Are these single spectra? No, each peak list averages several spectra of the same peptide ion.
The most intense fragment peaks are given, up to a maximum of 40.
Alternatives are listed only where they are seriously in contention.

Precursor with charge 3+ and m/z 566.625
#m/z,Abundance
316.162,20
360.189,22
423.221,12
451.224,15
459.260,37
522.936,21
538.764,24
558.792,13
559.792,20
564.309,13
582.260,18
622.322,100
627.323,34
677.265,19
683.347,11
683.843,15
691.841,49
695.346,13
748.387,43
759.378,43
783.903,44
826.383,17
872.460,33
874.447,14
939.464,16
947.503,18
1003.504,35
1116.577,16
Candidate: MALEHLMLHYVQGR 99%
Mods: none | Formula: C75H120N22O19S2 | Bonds covered: 11 of 13 | Stretches of unproven order: Q12-R14
Assigned peaks:
ion	m/z
y3	360.19
y4	459.26
y5	622.32
y6	759.38
y7	872.46
y8	1003.50
y9	1116.58
y9^2+	558.79
y10^2+	627.32
y11^2+	691.84
y12^2+	748.39
y13^2+	783.90
y13^3+	522.94
b3	316.16
b5	582.26
b6	695.35
b7	826.38
b8	939.46
b9^2+	538.76
int. ALEH	451.22

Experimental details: The sample was sourced from Zea mays. How were the ions fragmented? By CID.